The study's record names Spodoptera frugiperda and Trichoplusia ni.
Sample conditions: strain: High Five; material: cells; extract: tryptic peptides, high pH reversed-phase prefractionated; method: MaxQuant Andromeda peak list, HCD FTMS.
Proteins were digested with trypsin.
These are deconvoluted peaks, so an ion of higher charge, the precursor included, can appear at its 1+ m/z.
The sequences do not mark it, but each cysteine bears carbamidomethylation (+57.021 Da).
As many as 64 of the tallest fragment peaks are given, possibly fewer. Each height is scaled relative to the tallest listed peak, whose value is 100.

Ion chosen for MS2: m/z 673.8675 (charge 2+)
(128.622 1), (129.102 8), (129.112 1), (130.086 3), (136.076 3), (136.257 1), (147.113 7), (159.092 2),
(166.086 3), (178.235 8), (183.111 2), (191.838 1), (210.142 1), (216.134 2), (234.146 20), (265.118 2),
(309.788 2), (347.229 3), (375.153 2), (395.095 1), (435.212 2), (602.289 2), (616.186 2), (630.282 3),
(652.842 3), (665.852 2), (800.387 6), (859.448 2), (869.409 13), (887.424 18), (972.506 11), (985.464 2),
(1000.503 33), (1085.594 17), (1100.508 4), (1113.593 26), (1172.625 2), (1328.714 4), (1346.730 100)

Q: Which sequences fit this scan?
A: RTENELGSLISK
Certainty: very high
Other possibilities: none in contention

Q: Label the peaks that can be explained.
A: 129.102 [y1-H2O], 129.112 [a1], 130.086 [y1-NH3], 147.113 [y1], 216.134 [y2-H2O], 234.146 [y2], 347.229 [y3], 435.212 [b8-H2O²⁺], 602.289 [a5], 630.282 [b5], 800.387 [b7], 869.409 [b8-H2O], 887.424 [b8], 972.506 [a9], 1000.503 [b9], 1085.594 [a10], 1113.593 [b10], 1172.625 [y11-H2O], 1346.730 [precursor]

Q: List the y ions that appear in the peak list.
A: y1, y2 and y3.

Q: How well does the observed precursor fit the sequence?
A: Error in ppm: +0.2 (calculated m/z 673.8673).

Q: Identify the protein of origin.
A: DNA polymerase delta subunit 3 (LOC113496329, A0A7E5VSL5, Trichoplusia ni), residues 139 to 150.

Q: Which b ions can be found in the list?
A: b5, b7, b8, b9 and b10.